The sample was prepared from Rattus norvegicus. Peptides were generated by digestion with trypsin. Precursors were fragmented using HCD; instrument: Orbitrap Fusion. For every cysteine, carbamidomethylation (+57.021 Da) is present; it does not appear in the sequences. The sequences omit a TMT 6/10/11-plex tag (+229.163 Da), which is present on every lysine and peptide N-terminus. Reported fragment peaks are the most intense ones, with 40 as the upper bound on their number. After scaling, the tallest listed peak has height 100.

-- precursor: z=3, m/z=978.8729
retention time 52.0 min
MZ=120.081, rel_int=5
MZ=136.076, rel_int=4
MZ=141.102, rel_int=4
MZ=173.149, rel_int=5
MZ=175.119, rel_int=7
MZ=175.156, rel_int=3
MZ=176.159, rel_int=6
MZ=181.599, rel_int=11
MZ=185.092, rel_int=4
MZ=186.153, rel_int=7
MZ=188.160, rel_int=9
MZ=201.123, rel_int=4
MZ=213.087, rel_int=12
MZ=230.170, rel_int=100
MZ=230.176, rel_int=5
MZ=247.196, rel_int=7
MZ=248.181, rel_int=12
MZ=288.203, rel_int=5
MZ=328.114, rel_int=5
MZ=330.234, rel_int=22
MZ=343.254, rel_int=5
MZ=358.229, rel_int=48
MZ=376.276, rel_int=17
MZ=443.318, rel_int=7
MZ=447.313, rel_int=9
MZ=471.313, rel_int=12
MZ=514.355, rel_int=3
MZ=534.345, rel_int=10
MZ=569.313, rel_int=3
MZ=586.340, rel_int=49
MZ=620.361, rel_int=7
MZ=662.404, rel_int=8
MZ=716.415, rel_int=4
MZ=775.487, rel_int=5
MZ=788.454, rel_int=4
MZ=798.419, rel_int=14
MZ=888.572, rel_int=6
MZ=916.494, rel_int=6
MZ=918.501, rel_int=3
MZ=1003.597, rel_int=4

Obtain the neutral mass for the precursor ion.
The neutral mass is 2933.597 Da, from (m/z − 1.00728) × 3.

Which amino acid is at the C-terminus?
K (lysine).

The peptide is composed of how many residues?
Number of residues: 20.

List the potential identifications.
QIDPDLGSQEDFKDLLQSAK (confident)

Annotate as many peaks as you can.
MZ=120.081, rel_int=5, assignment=imm F
MZ=136.076, rel_int=4, assignment=?
MZ=141.102, rel_int=4, assignment=?
MZ=173.149, rel_int=5, assignment=?
MZ=175.119, rel_int=7, assignment=?
MZ=175.156, rel_int=3, assignment=?
MZ=176.159, rel_int=6, assignment=?
MZ=181.599, rel_int=11, assignment=?
MZ=185.092, rel_int=4, assignment=int. DP-CO
MZ=186.153, rel_int=7, assignment=?
MZ=188.160, rel_int=9, assignment=?
MZ=201.123, rel_int=4, assignment=?
MZ=213.087, rel_int=12, assignment=int. DP
MZ=230.170, rel_int=100, assignment=cleaved tag
MZ=230.176, rel_int=5, assignment=?
MZ=247.196, rel_int=7, assignment=?
MZ=248.181, rel_int=12, assignment=?
MZ=288.203, rel_int=5, assignment=?
MZ=328.114, rel_int=5, assignment=int. DPD
MZ=330.234, rel_int=22, assignment=a1
MZ=343.254, rel_int=5, assignment=?
MZ=358.229, rel_int=48, assignment=b1
MZ=376.276, rel_int=17, assignment=y1
MZ=443.318, rel_int=7, assignment=a2
MZ=447.313, rel_int=9, assignment=y2
MZ=471.313, rel_int=12, assignment=b2
MZ=514.355, rel_int=3, assignment=?
MZ=534.345, rel_int=10, assignment=y3
MZ=569.313, rel_int=3, assignment=b3-NH3
MZ=586.340, rel_int=49, assignment=b3
MZ=620.361, rel_int=7, assignment=int. DFK
MZ=662.404, rel_int=8, assignment=y4
MZ=716.415, rel_int=4, assignment=?
MZ=775.487, rel_int=5, assignment=y5
MZ=788.454, rel_int=4, assignment=?
MZ=798.419, rel_int=14, assignment=b5
MZ=888.572, rel_int=6, assignment=y6
MZ=916.494, rel_int=6, assignment=?
MZ=918.501, rel_int=3, assignment=?
MZ=1003.597, rel_int=4, assignment=y7

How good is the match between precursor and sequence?
The theoretical value, m/z 978.8724, yields a relative error of +0.5 ppm.